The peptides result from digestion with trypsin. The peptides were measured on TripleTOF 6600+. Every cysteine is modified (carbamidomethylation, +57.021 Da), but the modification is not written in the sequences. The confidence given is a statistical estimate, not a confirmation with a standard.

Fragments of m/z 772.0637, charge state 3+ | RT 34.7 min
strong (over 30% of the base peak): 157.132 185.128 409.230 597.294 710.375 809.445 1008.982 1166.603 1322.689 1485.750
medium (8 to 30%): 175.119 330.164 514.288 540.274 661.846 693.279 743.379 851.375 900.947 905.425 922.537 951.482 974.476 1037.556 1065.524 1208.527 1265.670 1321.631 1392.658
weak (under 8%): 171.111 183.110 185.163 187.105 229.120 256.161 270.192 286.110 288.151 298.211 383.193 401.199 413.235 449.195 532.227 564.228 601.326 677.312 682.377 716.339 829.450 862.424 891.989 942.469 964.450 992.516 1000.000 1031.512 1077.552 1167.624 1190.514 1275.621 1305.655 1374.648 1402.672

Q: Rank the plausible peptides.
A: ALIDTSVEYGVEDIVIGMPHR 0.99

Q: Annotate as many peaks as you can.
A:
mz,ion
157.132,a2
171.111,internal-IG
175.119,y1
185.128,b2
229.120,internal-ID
298.211,b3
330.164,internal-IDT
409.230,y3
413.235,b4
514.288,b5
540.274,y4
597.294,y5
601.326,b6
661.846,y12^2
682.377,b7-18
710.375,y6
743.379,y13^2
809.445,y7
900.947,y16^2
922.537,y8
942.469,y17-18^2
951.482,y17^2
974.476,b9-18
1000.000,y18-18^2
1008.982,y18^2
1031.512,b10-18
1037.556,y9
1065.524,y19^2
1166.603,y10
1265.670,y11
1305.655,y12-17
1322.689,y12
1374.648,b13-18
1392.658,b13
1485.750,y13

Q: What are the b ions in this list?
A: b2, b3, b4, b5, b6 and b13.

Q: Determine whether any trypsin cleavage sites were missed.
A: Zero missed sites.